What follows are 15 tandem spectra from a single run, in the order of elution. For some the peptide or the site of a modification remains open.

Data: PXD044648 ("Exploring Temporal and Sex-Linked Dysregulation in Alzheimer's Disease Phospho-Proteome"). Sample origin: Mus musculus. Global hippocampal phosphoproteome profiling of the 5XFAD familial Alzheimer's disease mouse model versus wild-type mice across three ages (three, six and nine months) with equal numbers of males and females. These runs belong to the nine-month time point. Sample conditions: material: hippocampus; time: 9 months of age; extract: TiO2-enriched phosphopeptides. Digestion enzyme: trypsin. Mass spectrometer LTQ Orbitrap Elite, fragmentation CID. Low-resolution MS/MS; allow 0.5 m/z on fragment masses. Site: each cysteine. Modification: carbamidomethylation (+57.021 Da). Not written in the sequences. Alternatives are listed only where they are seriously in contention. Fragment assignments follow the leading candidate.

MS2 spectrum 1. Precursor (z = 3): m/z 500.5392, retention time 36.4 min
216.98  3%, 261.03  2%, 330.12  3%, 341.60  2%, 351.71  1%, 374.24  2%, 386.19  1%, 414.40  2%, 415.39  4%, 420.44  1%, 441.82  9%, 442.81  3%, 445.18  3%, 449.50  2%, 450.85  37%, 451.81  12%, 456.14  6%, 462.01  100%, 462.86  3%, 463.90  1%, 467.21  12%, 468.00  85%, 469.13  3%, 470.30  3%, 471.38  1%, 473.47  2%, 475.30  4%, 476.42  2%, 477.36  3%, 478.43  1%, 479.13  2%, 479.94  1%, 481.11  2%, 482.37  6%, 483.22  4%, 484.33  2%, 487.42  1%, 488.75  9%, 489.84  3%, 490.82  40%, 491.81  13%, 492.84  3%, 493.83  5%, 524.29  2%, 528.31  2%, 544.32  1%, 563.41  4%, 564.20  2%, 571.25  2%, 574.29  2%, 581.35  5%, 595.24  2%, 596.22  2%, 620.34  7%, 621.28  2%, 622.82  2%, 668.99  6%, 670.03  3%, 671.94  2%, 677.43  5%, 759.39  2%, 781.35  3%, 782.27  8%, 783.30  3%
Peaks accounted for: y2 = 261.03 | y4 = 445.18 | y5 = 574.29 | b8 2+ = 528.31 | b10 2+ = 620.34 | b10-H3PO4 2+ = 571.25 | precursor-H3PO4 3+ = 468.00
Rank 1: HMQM(ox)SS(ph)QEALNK
P(correct): 50%
Could also be: HM(ox)QMSS(ph)QEALNK (35%); HM(ox)QMS(ph)SQEALNK (15%)
The site of the modification is ambiguous.
Protein match: Voltage-dependent R-type calcium channel subunit alpha-1E (Cacna1e, Q61290)

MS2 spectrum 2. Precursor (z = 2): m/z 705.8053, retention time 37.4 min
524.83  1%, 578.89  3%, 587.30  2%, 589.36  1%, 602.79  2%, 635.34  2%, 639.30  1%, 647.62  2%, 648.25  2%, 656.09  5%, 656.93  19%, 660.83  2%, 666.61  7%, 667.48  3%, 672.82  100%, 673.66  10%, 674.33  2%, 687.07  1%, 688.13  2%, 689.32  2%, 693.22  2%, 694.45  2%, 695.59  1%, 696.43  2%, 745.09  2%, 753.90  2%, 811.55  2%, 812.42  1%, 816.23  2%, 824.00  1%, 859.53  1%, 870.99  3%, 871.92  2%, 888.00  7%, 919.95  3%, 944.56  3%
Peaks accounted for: y8 = 674.33 | y14 2+ = 578.89 | b7-H2O = 648.25 | b8-H3PO4 = 639.30 | precursor-H3PO4 2+ = 656.93
Rank 1: SS(ph)PGSVAASPSGGGGR
P(correct): 55%
Could also be: S(ph)SPGSVAASPSGGGGR (30%)
The site of the modification is ambiguous.
Protein match: Oxysterol-binding protein-related protein 10 (Osbpl10, S4R1M9)

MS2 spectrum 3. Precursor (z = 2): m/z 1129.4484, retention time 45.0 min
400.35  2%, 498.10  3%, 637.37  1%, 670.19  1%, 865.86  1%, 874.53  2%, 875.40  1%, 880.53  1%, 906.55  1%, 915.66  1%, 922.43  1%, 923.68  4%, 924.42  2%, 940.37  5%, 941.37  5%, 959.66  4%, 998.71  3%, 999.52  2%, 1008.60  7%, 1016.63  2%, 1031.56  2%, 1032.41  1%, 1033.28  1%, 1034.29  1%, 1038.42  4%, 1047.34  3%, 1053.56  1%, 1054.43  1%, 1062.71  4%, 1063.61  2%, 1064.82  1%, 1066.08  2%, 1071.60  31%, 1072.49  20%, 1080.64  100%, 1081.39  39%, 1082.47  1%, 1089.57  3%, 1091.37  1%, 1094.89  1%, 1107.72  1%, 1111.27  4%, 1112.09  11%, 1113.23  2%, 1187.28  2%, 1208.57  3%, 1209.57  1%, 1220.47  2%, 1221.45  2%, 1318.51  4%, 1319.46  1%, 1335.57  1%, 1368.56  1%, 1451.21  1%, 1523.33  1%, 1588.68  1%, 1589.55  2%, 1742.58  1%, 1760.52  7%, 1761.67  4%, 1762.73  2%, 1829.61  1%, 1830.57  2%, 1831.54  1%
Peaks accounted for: y4 = 498.10 | y11 = 1318.51 | y18 2+ = 1008.60 | b9 = 940.37 | b10 = 1071.60 | b11 = 1208.57 | b16 = 1760.52 | y10-H3PO4 = 1089.57 | y11-H3PO4 = 1220.47 | y12-H3PO4 = 1335.57 | y18-H3PO4 2+ = 959.66 | b17-H3PO4 = 1829.61 | precursor-H3PO4 2+ = 1080.64 | b10 isotope = 1072.49 | b11 isotope = 1209.57 | y11-H3PO4 isotope = 1221.45 | y11 isotope = 1319.46 | b16 isotope = 1761.67
Rank 1: LEAVSHTSDMHCGYGDS(ph)PSK
P(correct): 75%
Could also be: LEAVSHTSDMHCGYGDSPS(ph)K (25%)
The site of the modification is ambiguous.
Protein match: Adenylyl cyclase-associated protein 1 (Cap1, P40124)

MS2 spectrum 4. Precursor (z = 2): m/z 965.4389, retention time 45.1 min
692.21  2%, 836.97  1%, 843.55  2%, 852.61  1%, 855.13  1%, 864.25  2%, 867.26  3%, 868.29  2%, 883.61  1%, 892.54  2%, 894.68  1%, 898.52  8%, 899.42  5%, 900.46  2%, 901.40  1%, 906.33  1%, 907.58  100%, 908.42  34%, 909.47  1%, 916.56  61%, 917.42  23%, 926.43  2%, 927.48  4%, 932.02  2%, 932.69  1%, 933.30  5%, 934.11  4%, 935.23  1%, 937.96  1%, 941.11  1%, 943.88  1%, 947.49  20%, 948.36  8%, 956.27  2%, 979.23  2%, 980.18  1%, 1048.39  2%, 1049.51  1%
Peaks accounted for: y8 = 933.30 | y9 = 1048.39 | b8-H2O = 979.23 | precursor-H3PO4 2+ = 916.56 | precursor-H2O 2+ = 956.27 | y8 isotope = 934.11 | y9 isotope = 1049.51
Rank 1: EQKLS(ph)TDDLKTEEEGK
P(correct): 60%
Could also be: EQKLST(ph)DDLKTEEEGK (25%)
The site of the modification is ambiguous.
Protein match: Sodium channel regulatory subunit beta-2 (Scn2b, Q56A07)

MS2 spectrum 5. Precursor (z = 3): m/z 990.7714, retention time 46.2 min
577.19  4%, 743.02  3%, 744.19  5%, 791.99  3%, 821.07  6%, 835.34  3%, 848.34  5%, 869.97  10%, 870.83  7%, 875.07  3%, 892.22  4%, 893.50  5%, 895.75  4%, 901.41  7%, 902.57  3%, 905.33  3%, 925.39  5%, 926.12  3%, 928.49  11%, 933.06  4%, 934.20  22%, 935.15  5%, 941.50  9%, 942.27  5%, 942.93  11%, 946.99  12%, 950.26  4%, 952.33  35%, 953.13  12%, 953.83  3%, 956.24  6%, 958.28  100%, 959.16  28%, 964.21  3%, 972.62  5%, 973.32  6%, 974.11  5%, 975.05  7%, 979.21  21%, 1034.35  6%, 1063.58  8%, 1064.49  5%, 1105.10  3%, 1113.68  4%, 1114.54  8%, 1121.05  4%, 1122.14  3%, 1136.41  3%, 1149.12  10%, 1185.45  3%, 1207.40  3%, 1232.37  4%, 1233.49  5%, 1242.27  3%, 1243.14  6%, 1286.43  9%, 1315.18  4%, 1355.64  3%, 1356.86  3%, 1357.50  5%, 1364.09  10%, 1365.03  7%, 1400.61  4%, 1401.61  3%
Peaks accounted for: y13 2+ = 791.99 | y15 2+ = 869.97 | y19 2+ = 1063.58 | y20 2+ = 1121.05 | y25 2+ = 1400.61 | y25 3+ = 934.20 | b12 = 1232.37 | y15-H3PO4 2+ = 821.07 | y17-H2O 2+ = 946.99 | b24-H2O 2+ = 1286.43 | b25-H3PO4 2+ = 1315.18 | b25 2+ or b26-H3PO4 2+ = 1364.09 | precursor-H3PO4 3+ = 958.28
Rank 1: AVSNDNEDTNGDGVHEITSRDS(ph)PVHPK
P(correct): 85%
Could also be: AVSNDNEDTNGDGVHEITS(ph)RDSPVHPK (10%)
The site of the modification is ambiguous.
Mods: phosphorylation on S22
Chemical formula: C117H185N38O51P
Protein match: Jouberin (Ahi1, Q8K3E5)
Stretches of unproven order: A1-V2, S3-E7, T9-D12, G13-V14, H15-K27

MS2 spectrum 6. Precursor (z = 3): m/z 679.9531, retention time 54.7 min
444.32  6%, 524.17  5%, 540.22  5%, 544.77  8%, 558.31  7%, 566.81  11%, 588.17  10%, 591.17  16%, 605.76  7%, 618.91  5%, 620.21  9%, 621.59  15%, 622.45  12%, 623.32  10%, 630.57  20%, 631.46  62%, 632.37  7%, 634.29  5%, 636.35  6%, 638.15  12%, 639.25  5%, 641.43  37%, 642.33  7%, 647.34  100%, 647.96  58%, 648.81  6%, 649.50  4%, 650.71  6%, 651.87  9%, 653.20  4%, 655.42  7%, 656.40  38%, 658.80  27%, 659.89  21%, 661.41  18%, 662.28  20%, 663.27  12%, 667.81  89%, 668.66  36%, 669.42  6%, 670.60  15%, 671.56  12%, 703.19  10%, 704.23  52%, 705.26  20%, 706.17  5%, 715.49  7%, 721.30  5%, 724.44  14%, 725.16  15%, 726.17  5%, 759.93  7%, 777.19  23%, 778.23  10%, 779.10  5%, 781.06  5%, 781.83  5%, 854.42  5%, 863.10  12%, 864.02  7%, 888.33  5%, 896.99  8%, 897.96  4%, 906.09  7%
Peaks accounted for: y6 = 777.19 | y11 2+ = 667.81 | b6 = 704.23 | b8 = 888.33 | b11 2+ = 631.46 | b15 2+ = 863.10 | y5-NH3 = 703.19 | b10 2+ or y9-H2O 2+ = 566.81 | y4 or b5 = 591.17 | y12 2+ or b13 2+ = 724.44 | precursor-H3PO4 3+ = 647.34 | b6 isotope = 705.26 | y6 isotope = 778.23
Rank 1: RFAESLPSDEEGENYS(ph)K
P(correct): 50%
Could also be: RFAESLPSDEEGENY(ph)SK (45%)
The site of the modification is ambiguous.
Protein match: Proenkephalin-A (Penk, P22005)

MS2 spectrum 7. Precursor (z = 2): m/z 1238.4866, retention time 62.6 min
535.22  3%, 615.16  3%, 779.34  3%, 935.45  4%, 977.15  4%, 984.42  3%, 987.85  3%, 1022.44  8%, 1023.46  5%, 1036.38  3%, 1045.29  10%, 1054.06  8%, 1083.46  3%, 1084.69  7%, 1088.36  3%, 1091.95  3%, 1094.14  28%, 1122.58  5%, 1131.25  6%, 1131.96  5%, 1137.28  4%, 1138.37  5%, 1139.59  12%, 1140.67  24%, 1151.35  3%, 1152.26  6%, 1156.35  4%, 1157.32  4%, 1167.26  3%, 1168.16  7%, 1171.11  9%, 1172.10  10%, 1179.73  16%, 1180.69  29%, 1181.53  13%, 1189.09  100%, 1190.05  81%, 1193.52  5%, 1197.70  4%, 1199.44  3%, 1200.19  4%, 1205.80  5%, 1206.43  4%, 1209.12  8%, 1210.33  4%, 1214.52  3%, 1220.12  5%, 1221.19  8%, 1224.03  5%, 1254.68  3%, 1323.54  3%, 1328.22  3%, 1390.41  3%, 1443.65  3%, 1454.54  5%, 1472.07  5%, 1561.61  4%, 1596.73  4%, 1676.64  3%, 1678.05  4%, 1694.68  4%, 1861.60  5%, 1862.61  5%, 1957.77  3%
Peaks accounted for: y4 = 535.22 | y6 = 779.34 | y8 = 935.45 | y9 = 1022.44 | y13 = 1561.61 | y16 = 1861.60 | y19 2+ = 1094.14 | b6 = 615.16 | b13 = 1454.54 | y15-H3PO4 = 1676.64 | y17-NH3 = 1957.77 | b10-H3PO4 = 984.42 | b14-H3PO4 = 1443.65 | y18 2+ or y19-H3PO4 2+ = 1045.29 | precursor-H3PO4 2+ = 1189.09 | y9 isotope = 1023.46 | y16 isotope = 1862.61
Rank 1: SSDPDLSVNS(ph)DQESGVEDLSCR
P(correct): 60%
Could also be: SSDPDLS(ph)VNSDQESGVEDLSCR (25%)
The site of the modification is ambiguous.
Protein match: Phosphatidylinositol-3-phosphate phosphatase MTMR7 (Mtmr7, Q9Z2C9)

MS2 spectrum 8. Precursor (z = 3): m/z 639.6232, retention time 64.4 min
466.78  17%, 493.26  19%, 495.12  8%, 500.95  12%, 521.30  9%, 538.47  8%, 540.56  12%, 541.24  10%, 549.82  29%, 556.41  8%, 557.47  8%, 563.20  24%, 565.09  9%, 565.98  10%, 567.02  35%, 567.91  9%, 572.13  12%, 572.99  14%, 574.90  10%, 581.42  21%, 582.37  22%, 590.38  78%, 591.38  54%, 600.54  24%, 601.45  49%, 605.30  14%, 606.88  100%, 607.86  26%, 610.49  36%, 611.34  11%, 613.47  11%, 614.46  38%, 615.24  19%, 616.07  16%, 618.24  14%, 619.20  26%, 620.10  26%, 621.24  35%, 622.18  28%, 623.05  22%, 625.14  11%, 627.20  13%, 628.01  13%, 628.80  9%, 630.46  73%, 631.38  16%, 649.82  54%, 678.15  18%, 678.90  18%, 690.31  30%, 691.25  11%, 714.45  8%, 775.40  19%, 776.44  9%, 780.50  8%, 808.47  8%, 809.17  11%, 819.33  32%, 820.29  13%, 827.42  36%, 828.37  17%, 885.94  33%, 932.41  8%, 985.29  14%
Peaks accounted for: y6 = 690.31 | y7 = 819.33 | y8 = 932.41 | y11 2+ = 601.45 | y12 2+ = 649.82 | y15 2+ = 775.40 | b6 = 619.20 | b10 = 985.29 | b10 2+ = 493.26 | b11 2+ = 549.82 | b12 2+ = 614.46 | b17 2+ = 885.94 | b6-H3PO4 = 521.30 | b7-H3PO4 = 618.24 | b11-H3PO4 2+ = 500.95 | b16-H3PO4 2+ = 780.50 | precursor-H3PO4 3+ = 606.88 | y6 isotope = 691.25 | y7 isotope = 820.29
Rank 1: ISS(ph)PPGPPGDLEDEEGLK
P(correct): 75%
Could also be: IS(ph)SPPGPPGDLEDEEGLK (15%)
The site of the modification is ambiguous.
Protein match: GRB10-interacting GYF protein 1 (Gigyf1, Q99MR1)

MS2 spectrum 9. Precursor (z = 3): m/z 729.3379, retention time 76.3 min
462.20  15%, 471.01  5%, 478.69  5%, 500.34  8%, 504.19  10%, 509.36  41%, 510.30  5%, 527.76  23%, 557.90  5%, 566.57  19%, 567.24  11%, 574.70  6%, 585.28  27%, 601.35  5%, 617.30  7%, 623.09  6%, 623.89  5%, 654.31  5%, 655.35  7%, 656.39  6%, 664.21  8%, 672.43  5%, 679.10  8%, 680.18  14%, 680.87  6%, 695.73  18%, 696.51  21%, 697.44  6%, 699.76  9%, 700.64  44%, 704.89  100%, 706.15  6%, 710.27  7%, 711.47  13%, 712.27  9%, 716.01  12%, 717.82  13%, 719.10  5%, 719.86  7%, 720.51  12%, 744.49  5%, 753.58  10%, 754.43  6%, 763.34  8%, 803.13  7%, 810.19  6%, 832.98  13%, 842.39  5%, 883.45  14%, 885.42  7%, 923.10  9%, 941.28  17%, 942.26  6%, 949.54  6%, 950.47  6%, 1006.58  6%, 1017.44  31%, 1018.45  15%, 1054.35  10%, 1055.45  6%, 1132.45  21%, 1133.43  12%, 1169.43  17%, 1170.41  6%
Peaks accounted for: y4 = 504.19 | y5 = 617.30 | y9 = 1017.44 | y9 2+ = 509.36 | y10 = 1132.45 | y10 2+ = 566.57 | y12 2+ = 680.18 | b9 = 941.28 | b10 = 1054.35 | b10 2+ = 527.76 | b11 = 1169.43 | b11 2+ = 585.28 | b17 2+ = 885.42 | b8-H2O = 810.19 | b10-H3PO4 2+ = 478.69 | b16-H2O 2+ = 832.98 | b9 isotope = 942.26 | y9 isotope = 1018.45 | b10 isotope = 1055.45 | y10 isotope = 1133.43 | b11 isotope = 1170.41
Rank 1: RGS(ph)GDTSSLIDPDTSLSELR
P(correct): 45%
Could also be: RGSGDTS(ph)SLIDPDTSLSELR (20%); RGSGDT(ph)SSLIDPDTSLSELR (15%); RGSGDTSS(ph)LIDPDTSLSELR (15%)
The site of the modification is ambiguous.
Protein match: Leucine-rich repeat flightless-interacting protein 2 (Lrrfip2, Q91WK0)

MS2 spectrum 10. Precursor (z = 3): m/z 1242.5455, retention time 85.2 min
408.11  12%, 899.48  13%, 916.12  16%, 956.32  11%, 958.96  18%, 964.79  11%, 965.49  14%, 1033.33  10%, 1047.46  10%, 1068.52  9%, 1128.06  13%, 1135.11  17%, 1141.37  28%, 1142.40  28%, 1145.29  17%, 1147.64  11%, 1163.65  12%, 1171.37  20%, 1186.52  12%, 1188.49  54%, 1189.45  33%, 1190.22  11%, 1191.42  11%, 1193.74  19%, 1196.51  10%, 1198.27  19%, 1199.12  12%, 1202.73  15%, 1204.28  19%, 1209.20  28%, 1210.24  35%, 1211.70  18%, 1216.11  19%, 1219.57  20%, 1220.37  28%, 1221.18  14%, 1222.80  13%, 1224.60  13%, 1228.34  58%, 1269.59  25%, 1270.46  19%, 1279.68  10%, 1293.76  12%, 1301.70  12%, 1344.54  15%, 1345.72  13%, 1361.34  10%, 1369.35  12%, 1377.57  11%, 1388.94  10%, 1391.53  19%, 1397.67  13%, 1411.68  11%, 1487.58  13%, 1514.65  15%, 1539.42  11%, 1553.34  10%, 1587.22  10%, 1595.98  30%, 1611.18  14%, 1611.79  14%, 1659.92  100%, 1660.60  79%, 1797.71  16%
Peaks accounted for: y3 = 408.11 | y10 = 1188.49 | y12 = 1344.54 | y14 = 1514.65 | y17 = 1797.71 | b9 = 1141.37 | b11 = 1369.35 | b20 2+ = 1135.11 | b21 2+ = 1191.42 | b28 2+ = 1539.42 | b29 2+ = 1595.98 | b30 2+ = 1659.92 | b16-H3PO4 2+ = 916.12 | b16 2+ or b17-H3PO4 2+ = 964.79 | y10-NH3 or b22-H3PO4 2+ = 1171.37 | b23 2+ or y11-H2O = 1269.59 | precursor-H3PO4 3+ = 1210.24 | y10 isotope = 1189.45 | y12 isotope = 1345.72
Rank 1: LKS(ph)VEEEMDPMTEEEAPDAGLGVPQQDAIQPEY
P(correct): 80%
Could also be: LKSVEEEMDPMT(ph)EEEAPDAGLGVPQQDAIQPEY (10%)
The site of the modification is ambiguous.
Protein match: Calcium/calmodulin-dependent protein kinase type IV (Camk4, P08414)

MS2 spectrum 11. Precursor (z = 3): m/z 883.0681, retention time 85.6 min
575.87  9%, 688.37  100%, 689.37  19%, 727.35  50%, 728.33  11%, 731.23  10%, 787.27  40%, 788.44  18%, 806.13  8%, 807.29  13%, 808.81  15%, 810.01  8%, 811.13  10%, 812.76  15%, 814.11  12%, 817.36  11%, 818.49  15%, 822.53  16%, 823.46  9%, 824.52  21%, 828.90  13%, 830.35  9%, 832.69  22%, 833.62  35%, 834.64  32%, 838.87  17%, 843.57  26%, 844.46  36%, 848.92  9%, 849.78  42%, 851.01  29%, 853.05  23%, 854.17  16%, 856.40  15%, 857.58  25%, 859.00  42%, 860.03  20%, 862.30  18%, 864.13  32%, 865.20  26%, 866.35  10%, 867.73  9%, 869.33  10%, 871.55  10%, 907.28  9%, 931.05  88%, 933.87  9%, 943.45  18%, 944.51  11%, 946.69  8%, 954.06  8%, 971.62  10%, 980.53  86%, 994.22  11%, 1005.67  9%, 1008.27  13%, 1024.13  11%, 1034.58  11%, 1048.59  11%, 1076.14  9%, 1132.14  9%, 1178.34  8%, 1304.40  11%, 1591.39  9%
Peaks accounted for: y6 = 688.37 | y7 = 787.27 | y9 = 943.45 | y16 2+ = 867.73 | b9 = 1076.14 | b11 = 1304.40 | b14 = 1591.39 | b15 2+ = 853.05 | b17 2+ = 931.05 | b18 2+ = 980.53 | y8-NH3 = 869.33 | y16-H2O 2+ = 859.00 | y6 isotope = 689.37 | y7 isotope = 788.44 | y9 isotope = 944.51
Rank 1: ISDS(ph)DISDYEVDDGIGVVPPVGYR
P(correct): 25%
Could also be: IS(ph)DSDISDYEVDDGIGVVPPVGYR (25%); ISDSDIS(ph)DYEVDDGIGVVPPVGYR (20%); ISDSDISDY(ph)EVDDGIGVVPPVGYR (15%)
The site of the modification is ambiguous.
Protein match: Regulating synaptic membrane exocytosis protein 1 (Rims1, Q99NE5)

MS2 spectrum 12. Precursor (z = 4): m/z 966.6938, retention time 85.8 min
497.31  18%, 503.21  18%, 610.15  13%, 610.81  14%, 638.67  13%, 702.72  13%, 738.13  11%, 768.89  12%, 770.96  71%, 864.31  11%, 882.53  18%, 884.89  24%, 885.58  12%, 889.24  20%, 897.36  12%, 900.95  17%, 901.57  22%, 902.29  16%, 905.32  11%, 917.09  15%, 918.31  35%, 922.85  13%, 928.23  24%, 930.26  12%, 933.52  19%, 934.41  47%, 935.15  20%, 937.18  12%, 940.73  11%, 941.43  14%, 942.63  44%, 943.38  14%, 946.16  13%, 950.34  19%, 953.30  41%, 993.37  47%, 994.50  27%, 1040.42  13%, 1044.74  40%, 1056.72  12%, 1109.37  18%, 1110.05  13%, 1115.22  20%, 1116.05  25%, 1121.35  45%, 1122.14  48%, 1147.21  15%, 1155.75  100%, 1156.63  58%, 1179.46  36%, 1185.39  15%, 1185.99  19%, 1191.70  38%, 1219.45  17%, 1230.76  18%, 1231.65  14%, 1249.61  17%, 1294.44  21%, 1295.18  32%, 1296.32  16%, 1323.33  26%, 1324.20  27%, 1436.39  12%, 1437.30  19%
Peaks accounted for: y8 = 993.37 | y10 = 1219.45 | y19 2+ = 1056.72 | y21 2+ = 1155.75 | y21 3+ = 770.96 | y23 2+ = 1249.61 | y31 3+ = 1121.35 | y33 3+ = 1191.70 | b4 = 503.21 | b23 2+ = 1230.76 | b25 2+ = 1323.33 | b27 2+ = 1436.39 | b8 or b17 2+ = 905.32 | precursor-H3PO4 4+ = 942.63 | y8 isotope = 994.50
Rank 1: YEPIPFSASMNESTPTGITDHIAQGPEPNLEES(ph)PK
P(correct): 90%
Mods: phosphorylation on S33
Chemical formula: C165H252N41O62PS
Protein match: OCIA domain-containing protein 1 (Ociad1, Q9CRD0)
Stretches of unproven order: Y1-E2, P3-I4, P5-E12, S13-T14, P15-T16, G17-A23, Q24-G25, P26-E27, P28-K35

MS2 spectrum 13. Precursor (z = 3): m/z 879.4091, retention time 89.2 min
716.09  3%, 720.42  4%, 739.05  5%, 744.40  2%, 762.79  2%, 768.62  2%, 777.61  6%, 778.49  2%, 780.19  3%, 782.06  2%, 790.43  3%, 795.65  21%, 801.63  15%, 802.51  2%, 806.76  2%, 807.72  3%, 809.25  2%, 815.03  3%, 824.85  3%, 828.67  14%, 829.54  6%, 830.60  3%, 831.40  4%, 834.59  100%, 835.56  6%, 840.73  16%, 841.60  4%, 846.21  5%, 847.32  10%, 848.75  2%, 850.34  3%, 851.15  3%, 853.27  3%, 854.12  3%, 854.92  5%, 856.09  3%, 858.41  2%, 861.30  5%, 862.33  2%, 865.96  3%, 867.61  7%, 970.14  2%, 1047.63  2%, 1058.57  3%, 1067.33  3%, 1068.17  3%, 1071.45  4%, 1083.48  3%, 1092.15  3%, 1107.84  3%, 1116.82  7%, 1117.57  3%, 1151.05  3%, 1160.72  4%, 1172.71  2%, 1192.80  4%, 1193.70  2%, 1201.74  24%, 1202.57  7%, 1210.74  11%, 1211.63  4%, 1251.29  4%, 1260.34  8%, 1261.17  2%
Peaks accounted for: y10 = 1083.48 | b9 = 1071.45 | b10 = 1172.71 | b22-H2O 2+ or y22-H2O 2+ = 1201.74 | y22 2+ or b22 2+ = 1210.74
Rank 1: DTQYHPTDITGPLNLSDPS(ph)VSTVV
P(correct): 30%
Could also be: DTQYHPTDITGPLNLS(ph)DPSVSTVV (25%); DTQYHPTDITGPLNLSDPSVS(ph)TVV (20%); DTQYHPTDITGPLNLSDPSVST(ph)VV (10%)
The site of the modification is ambiguous.

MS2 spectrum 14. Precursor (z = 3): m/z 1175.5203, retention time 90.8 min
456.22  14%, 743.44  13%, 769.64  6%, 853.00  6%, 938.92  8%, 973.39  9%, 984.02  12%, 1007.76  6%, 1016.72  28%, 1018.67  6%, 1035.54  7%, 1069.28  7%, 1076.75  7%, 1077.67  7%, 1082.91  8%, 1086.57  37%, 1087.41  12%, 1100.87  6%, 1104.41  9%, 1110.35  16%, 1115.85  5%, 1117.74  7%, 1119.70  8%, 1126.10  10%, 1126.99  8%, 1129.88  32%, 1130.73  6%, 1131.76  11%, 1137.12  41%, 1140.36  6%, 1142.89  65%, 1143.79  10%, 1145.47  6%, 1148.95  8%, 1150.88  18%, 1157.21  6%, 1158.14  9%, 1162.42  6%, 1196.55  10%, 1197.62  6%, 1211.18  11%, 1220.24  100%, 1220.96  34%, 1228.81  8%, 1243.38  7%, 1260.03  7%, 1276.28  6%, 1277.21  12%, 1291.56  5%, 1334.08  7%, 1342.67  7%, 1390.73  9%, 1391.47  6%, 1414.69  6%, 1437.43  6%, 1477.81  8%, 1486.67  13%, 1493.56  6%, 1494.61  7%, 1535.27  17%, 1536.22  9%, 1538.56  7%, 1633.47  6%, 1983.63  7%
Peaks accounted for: y4 = 456.22 | y11 = 1196.55 | y14 2+ = 769.64 | y15 2+ = 853.00 | y18 2+ = 1016.72 | y20 2+ = 1129.88 | y21 2+ = 1220.24 | y24 2+ = 1390.73 | b8 = 973.39 | b9 = 1086.57 | b12 = 1493.56 | b24 2+ = 1414.69 | b26 2+ = 1535.27 | y21-H2O 2+ = 1211.18 | b19-H3PO4 2+ = 1115.85 | b26-H3PO4 2+ = 1486.67 | b18-H2O 2+ or b18-NH3 2+ = 1082.91 | precursor-H3PO4 3+ = 1142.89 | b9 isotope = 1087.41 | y11 isotope = 1197.62 | b12 isotope = 1494.61
Rank 1: LQCDVEDIIT(ph)PEPETS(ph)PPFPDLSSQLPPSR
P(correct): 70%
Could also be: LQCDVEDIIT(ph)PEPETSPPFPDLSS(ph)QLPPSR (10%); LQCDVEDIIT(ph)PEPETSPPFPDLS(ph)SQLPPSR (5%)
The site of the modification is ambiguous.
Protein match: Syntaxin-binding protein 5-like (Stxbp5l, Q5DQR4)

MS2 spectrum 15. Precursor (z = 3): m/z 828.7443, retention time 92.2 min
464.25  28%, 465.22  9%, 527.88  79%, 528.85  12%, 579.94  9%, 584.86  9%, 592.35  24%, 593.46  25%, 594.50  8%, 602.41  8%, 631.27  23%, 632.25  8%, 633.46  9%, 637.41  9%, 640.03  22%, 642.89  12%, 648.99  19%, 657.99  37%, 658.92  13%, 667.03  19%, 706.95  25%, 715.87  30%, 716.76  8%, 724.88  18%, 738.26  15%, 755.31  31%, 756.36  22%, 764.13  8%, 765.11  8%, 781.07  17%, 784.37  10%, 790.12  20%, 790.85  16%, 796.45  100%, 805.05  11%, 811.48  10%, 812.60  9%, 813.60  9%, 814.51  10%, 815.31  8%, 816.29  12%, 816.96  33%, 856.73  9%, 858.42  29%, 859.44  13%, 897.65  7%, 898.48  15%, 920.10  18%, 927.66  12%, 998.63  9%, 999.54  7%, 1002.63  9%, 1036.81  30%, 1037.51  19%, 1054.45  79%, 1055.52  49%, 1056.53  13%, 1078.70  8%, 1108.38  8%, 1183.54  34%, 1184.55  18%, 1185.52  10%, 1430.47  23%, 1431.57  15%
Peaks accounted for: y5 = 631.27 | y7 = 858.42 | y9 = 1054.45 | y9 2+ = 527.88 | y10 = 1183.54 | y10 2+ = 592.35 | y11 2+ = 648.99 | y18 2+ = 1036.81 | b13 = 1430.47 | b13 2+ = 715.87 | b17 2+ = 927.66 | y9-NH3 = 1037.51 | b12-H3PO4 2+ = 602.41 | b13-H3PO4 2+ = 667.03 | b13-H2O 2+ = 706.95 | b14-H2O 2+ = 755.31 | precursor-H3PO4 3+ = 796.45 | y5 isotope = 632.25 | y7 isotope = 859.44 | y9 isotope = 1055.52 | y10 isotope = 1184.55 | b13 isotope = 1431.57
Rank 1: SSS(ph)APNVHINTIEPVNIDDLIR
P(correct): 30%
Could also be: SS(ph)SAPNVHINTIEPVNIDDLIR (30%); S(ph)SSAPNVHINTIEPVNIDDLIR (25%)
The site of the modification is ambiguous.
Protein match: Serine/threonine-protein kinase B-raf (Braf, P28028)